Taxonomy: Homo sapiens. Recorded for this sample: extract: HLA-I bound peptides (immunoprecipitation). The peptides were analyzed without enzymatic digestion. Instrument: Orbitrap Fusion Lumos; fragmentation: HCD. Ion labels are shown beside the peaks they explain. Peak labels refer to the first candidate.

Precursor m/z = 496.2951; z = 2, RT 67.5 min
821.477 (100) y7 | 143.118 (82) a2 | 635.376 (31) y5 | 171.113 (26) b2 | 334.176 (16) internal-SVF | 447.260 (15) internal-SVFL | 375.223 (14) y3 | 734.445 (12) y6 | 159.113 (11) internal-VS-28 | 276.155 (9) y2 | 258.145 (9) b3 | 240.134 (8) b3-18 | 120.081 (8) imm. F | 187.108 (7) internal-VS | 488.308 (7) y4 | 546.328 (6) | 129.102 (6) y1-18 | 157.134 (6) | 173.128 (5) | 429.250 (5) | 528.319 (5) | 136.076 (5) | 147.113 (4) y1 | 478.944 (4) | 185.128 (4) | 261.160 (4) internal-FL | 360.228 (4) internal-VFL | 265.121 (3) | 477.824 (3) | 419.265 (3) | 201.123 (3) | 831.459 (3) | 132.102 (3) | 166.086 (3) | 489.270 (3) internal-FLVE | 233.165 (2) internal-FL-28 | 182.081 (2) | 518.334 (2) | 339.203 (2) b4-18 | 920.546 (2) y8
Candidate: AVSVFLVEK, confident
Molecular formula: C47H78N10O13; Calculated mass: 990.5750 Da; Precursor error: +0.7 ppm; Intensity explained: 86%; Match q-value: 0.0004; From protein: Solute carrier family 2, facilitated glucose transporter member 2 (SLC2A2, P11168); Organism: Homo sapiens; Precursor neutral mass: 990.576 Da